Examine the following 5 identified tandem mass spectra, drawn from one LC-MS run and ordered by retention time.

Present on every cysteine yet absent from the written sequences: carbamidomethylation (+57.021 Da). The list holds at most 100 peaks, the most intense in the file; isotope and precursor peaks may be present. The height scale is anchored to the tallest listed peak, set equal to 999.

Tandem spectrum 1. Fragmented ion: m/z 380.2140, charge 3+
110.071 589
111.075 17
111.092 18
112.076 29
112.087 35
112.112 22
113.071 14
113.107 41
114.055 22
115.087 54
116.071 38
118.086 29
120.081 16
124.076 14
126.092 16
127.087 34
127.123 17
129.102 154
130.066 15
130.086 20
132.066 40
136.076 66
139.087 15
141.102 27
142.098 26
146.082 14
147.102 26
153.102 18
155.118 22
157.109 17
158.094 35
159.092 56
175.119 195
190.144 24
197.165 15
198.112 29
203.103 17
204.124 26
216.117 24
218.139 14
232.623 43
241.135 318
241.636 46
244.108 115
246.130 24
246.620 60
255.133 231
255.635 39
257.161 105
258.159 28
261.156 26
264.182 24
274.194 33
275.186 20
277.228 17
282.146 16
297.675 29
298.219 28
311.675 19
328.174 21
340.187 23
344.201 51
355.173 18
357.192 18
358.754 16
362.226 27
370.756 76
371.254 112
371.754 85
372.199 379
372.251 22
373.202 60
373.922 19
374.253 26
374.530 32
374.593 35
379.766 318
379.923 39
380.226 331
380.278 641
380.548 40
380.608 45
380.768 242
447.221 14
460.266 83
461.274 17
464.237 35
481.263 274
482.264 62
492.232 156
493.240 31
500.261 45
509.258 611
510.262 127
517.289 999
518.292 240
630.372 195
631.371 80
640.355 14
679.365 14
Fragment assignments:
- y1 +R, 175.119
- y3 +WV, 460.266
- y4 +G, 517.289
- y5 +I, 630.372
- b2 +RT, 258.159
- b3 +N, 372.199
- b4 +H, 509.258
- b4^2, 255.133
- b5^2 +I, 311.675
- b6 +G, 679.365
- b6^2, 340.187
- y1-H2O, 157.109
- y1-NH3, 158.094
- y2-NH3, 257.161
- y4-NH3, 500.261
- b3-NH3, 355.173
- b4-NH3, 492.232
- b4-H2O^2, 246.130
- b4-NH3^2, 246.620
- a3, 344.201
- a4, 481.263
- GW internal, 244.108
- IGW internal, 357.192
- imm. H, 110.071
- imm. R-NH3, 112.087
- imm. W, 159.092
- imm. H 13C, 111.075
- b4^2 13C, 255.635
- b3 13C, 373.202
- y3 13C, 461.274
- a4 13C, 482.264
- b4 13C, 510.262
- y4 13C, 518.292
- y5 13C, 631.371
Leading candidate: RTNHIGWVR
How sure: secure

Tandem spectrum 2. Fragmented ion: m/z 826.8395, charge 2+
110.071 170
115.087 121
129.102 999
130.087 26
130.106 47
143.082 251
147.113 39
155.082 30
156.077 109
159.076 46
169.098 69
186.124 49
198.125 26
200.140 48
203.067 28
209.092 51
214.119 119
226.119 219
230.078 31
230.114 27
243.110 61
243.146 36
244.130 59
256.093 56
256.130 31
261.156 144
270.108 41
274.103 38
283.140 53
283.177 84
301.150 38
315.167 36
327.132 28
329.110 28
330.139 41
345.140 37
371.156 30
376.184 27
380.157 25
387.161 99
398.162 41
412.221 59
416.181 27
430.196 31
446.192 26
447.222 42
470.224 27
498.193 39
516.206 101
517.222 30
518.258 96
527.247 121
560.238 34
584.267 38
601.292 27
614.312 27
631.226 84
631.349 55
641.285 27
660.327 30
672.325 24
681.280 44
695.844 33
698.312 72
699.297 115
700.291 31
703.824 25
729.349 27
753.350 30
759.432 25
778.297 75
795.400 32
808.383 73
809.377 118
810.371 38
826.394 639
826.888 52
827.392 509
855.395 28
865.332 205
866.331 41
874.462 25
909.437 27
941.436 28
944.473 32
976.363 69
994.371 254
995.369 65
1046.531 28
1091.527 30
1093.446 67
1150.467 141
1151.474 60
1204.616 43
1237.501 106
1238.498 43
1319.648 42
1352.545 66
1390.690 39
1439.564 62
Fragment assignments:
- y1 +H, 156.077
- y2 +S, 243.110
- y3 +S, 330.139
- y4 +G, 387.161
- y5 +E, 516.206
- y6 +D, 631.226
- y7 +F, 778.297
- y8 +S, 865.332
- y9 +E, 994.371
- y10 +V, 1093.446
- y11 +G, 1150.467
- y12 +S, 1237.501
- y13 +D, 1352.545
- y14 +S, 1439.564
- b2 +AA, 143.082
- b3 +A, 214.119
- b4 +S, 301.150
- b5 +D, 416.181
- b7 +SG, 560.238
- y5-H2O, 498.193
- y9-H2O, 976.363
- b4-H2O, 283.140
- b5-H2O, 398.162
- b8-H2O, 641.285
- a2, 115.087
- a3, 186.124
- SGV-H2O internal, 226.119
- AAS internal, 230.114
- SGV internal, 244.130
- ASD-H2O internal, 256.093
- ASD internal, 274.103
- AASD internal, 345.140
- imm. H, 110.071
- y8 13C, 866.331
- y9 13C, 995.369
- y11 13C, 1151.474
- y12 13C, 1238.498
Leading candidate: AAASDSGVESFDEGSSH
How sure: secure

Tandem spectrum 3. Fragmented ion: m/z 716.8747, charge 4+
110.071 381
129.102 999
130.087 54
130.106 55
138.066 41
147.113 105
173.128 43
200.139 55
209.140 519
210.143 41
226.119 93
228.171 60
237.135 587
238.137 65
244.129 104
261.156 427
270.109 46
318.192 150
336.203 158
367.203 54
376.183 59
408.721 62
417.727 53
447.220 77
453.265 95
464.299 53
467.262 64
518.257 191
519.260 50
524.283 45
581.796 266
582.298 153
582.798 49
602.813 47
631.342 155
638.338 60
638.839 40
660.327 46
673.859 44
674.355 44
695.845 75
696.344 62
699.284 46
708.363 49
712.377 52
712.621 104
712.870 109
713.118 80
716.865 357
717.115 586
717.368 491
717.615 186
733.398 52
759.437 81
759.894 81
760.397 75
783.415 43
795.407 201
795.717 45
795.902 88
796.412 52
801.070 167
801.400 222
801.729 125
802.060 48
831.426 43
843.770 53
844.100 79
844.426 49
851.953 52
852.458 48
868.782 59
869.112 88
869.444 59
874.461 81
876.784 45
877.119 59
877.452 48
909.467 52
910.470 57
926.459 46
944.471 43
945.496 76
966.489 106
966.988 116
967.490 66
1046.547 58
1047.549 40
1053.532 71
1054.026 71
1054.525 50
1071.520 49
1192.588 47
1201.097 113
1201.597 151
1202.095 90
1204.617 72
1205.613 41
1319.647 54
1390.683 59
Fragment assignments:
- y3 +GPA, 244.129
- y9^2, 524.283
- y10^2 +D, 581.796
- y11^2 +L, 638.338
- y12 +D, 1390.683
- y12^2, 695.845
- y13^2 +K, 759.894
- b11^2, 673.859
- b13^2 +KD, 795.407
- b14^2 +L, 851.953
- b15^2 +D, 909.467
- b21^3, 874.461
- y3-H2O, 226.119
- precursor-H2O^4, 712.377
- precursor-NH3^4, 712.621
- imm. H, 110.071
- y10^2 13C, 582.298
- y10^2 13C2, 582.798
- y11^2 13C, 638.839
- b11^2 13C, 674.355
- y12^2 13C, 696.344
- precursor-NH3^4 13C, 712.870
- precursor-NH3^4 13C2, 713.118
- y13^2 13C, 760.397
- b13^2 13C, 795.902
- b14^2 13C, 852.458
Leading candidate: THYKAQKTM[+15.9949]IQKDLDKEFDRKGPA
How sure: probable

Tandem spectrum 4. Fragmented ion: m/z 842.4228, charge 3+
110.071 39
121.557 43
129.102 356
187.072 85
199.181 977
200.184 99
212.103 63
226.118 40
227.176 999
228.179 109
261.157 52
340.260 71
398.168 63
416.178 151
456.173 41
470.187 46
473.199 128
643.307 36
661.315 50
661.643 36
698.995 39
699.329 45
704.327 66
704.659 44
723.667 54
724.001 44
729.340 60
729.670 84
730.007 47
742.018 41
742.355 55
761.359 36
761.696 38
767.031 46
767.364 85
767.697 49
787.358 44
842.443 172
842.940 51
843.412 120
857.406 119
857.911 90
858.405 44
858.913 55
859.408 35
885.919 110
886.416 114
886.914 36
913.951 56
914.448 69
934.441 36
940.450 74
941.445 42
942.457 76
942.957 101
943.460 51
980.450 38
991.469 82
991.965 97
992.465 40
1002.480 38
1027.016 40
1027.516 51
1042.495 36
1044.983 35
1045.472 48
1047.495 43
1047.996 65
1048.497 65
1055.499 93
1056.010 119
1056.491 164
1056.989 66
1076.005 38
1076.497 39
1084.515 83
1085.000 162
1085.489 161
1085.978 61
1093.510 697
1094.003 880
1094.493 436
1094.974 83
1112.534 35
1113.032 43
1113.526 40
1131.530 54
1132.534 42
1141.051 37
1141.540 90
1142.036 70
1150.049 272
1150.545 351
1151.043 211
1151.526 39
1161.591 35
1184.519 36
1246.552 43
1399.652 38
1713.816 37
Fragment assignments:
- y4, 416.178
- y5 +G, 473.199
- y7 +GL, 643.307
- y9 +GS, 787.358
- y11 +SK, 1002.480
- y12 +E, 1131.530
- y13 +D, 1246.552
- y19^2, 980.450
- y20^2 +E, 1044.983
- y21^2 +P, 1093.510
- y21^3, 729.340
- y22^2 +L, 1150.049
- y22^3, 767.031
- b2 +LI, 227.176
- b3 +L, 340.260
- b19^2, 1027.016
- y2-H2O, 187.072
- y4-H2O, 398.168
- y5-NH3, 456.173
- y21-H2O^2, 1084.515
- y21-NH3^2, 1085.000
- y22-H2O^2, 1141.051
- y22-NH3^2, 1141.540
- a2, 199.181
- PN internal, 212.103
- PEQD internal, 470.187
- a2 13C, 200.184
- b2 13C, 228.179
- y21^3 13C, 729.670
- y21^3 13C2, 730.007
- y22^3 13C, 767.364
- y22^3 13C2, 767.697
- b19^2 13C, 1027.516
- y21^2 13C, 1094.003
- y12 13C, 1132.534
- y22-NH3^2 13C, 1142.036
- y22^2 13C, 1150.545
- y22^2 13C2, 1151.043
Leading candidate: LILPEQDRKADDESKGSGLGPNEG
How sure: secure

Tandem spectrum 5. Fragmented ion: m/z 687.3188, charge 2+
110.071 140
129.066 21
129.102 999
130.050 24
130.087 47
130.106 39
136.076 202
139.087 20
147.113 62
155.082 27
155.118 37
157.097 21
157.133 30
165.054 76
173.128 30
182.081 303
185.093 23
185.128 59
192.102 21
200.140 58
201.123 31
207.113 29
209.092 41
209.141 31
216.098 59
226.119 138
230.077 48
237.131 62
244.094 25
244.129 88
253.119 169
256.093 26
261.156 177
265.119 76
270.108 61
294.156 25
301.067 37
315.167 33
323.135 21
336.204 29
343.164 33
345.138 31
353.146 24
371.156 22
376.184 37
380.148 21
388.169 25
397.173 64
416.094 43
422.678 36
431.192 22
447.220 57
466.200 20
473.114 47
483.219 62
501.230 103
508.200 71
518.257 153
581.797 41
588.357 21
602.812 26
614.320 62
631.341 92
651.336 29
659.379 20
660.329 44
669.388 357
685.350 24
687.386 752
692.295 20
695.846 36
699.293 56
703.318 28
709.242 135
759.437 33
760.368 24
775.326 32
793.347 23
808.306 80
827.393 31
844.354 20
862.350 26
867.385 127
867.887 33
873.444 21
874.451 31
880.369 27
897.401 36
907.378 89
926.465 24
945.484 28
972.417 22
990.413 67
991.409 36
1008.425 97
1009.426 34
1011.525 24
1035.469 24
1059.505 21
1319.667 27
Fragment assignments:
- y1 +Y, 182.081
- y2 +A, 253.119
- b2 +YT, 265.119
- b3 +D, 380.148
- b4 +Q, 508.200
- b6 +PS, 692.295
- b7 +T, 793.347
- b8 +S, 880.369
- b9 +Q, 1008.425
- b7-H2O, 775.326
- b8-H2O, 862.350
- b9-H2O, 990.413
- imm. Y, 136.076
- b9-H2O 13C, 991.409
- b9 13C, 1009.426
Leading candidate: YTDQPSTSQIAY
How sure: secure

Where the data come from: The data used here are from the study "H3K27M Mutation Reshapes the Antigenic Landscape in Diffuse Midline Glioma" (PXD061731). Organism of origin: Homo sapiens. The study asks how the H3K27M histone mutation shapes HLA class I peptide presentation in paediatric diffuse midline glioma. Patient-derived H3K27M-mutant cell lines and isogenic lines with the mutant allele knocked out were profiled by immunopeptidomics, basal and after IFN-gamma stimulation. This subset holds the untreated BT245 parental and knockout samples, each as two acetonitrile fraction pools. Experimental condition: strain: BT245; material: cells; genotype: H3K27M knockout (mutant H3F3A allele disrupted); health: diffuse midline glioma, H3K27-altered; treatment: untreated; medium: tumour stem medium; extract: HLA class I immunoprecipitation (W6/32). The analysis was done without digesting the sample with a protease. How were the spectra acquired? On Orbitrap Exploris 480, using HCD.